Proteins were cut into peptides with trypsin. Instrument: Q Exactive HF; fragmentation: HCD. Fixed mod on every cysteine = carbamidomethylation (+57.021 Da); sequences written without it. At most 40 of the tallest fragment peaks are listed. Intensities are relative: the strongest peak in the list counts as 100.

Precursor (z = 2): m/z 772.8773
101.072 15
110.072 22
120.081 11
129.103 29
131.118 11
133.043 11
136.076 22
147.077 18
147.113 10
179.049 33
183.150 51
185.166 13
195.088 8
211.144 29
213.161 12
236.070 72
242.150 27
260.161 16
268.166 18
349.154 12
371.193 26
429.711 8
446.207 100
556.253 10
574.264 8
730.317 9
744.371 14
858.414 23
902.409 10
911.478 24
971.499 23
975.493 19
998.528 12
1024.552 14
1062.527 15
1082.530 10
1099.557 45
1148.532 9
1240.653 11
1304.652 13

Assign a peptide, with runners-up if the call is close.
  LKGACDVNIQPIGC [strong]

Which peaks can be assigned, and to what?
446.207 = y4, 236.070 = y2, 183.150 = int PI-CO, 1099.557 = b10, 179.049 = y1, 211.144 = int PI, 242.150 = int IQ, 858.414 = b8, 971.499 = b9, 268.166 = int PIG, 101.072 = immonium Q, 744.371 = b7, 349.154 = y3, 133.043 = immonium C(cam), 1082.530 = b10-NH3, 574.264 = y5, 429.711 = b8(2+)

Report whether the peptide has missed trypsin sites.
The missed-cleavage count is 1, with no cut after K2.

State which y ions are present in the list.
y1, y2, y3, y4 and y5.

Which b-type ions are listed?
b7, b8, b9 and b10.

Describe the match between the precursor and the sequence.
With a calculated m/z of 772.8816, the error comes to -5.6 ppm.